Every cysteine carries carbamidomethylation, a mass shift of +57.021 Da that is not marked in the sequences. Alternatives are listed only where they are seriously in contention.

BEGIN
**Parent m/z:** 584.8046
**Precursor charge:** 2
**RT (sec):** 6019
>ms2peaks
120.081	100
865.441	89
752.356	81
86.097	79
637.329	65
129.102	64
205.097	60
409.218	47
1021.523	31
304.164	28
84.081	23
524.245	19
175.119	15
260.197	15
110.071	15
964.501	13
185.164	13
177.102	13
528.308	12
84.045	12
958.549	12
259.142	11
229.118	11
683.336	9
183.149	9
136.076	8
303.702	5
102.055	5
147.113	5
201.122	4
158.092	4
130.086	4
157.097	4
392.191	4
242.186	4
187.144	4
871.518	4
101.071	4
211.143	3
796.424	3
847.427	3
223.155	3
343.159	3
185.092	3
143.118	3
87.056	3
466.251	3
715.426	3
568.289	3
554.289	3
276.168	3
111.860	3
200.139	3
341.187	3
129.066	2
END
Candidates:
1. FGVLDLDFSR, probability 99%
Molecular formula: C54H81N13O16
Theoretical neutral mass: 1167.5924 Da
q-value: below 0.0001
Taxon: Streptococcus mutans
Neutral mass: 1167.595 Da
Order not fixed by the main ion series: F8-S9
Fragment annotation:
* 120.081 = imm F
* 865.441 = y(7)
* 752.356 = y(6)
* 86.097 = imm L/I
* 637.329 = y(5)
* 129.102 = GV-CO internal
* 205.097 = b(2)
* 409.218 = y(3)
* 1021.523 = y(9)
* 304.164 = b(3)
* 524.245 = y(4)
* 175.119 = y(1)
* 964.501 = y(8)
* 177.102 = a(2)
* 229.118 = LD internal
* 201.122 = LD-CO internal
* 158.092 = y(1)-NH3
* 157.097 = GV internal
* 392.191 = y(3)-NH3
* 847.427 = y(7)-H2O
* 276.168 = a(3)

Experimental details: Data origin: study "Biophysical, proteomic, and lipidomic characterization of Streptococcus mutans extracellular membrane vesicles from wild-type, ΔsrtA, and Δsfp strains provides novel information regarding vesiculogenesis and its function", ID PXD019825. Sample organism: Streptococcus mutans serotype C. Recorded for this sample: material: cytoplasmic membrane; medium: Terleckyj defined medium; genotype: srtA deletion. Proteins were proteolysed with trypsin. MS used: Q Exactive HF.